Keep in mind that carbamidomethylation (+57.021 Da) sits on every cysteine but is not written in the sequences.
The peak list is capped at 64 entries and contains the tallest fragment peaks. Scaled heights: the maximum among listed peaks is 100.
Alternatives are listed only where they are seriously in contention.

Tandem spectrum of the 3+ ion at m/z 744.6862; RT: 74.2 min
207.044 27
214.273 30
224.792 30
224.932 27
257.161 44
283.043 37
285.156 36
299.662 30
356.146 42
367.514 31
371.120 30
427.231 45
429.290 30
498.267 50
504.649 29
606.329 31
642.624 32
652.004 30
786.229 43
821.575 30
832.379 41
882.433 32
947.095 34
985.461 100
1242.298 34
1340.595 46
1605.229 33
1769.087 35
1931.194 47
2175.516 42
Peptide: AAAAAAAAPPEPEEPFDNTTYK (prob. 0.90)
Modified residues: none
Formula: C99H146N24O35
Precursor error: -0.7 ppm
Bond coverage: 6 of 21
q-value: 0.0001
Observed mass: 2231.037 Da
Order not fixed by the main ion series: P9-E11, P12-E14, P15-K22
Fragment matches: y(8) at 985.46; b(7) at 498.27; y(11) at 1340.60; b(6) at 427.23; a(4) at 257.16; internal-EPE at 356.15; y(14)^2 at 832.38; b(4) at 285.16

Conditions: The material is from Sparus aurata. The sample was digested using trypsin. Note that the instrument was Q Exactive.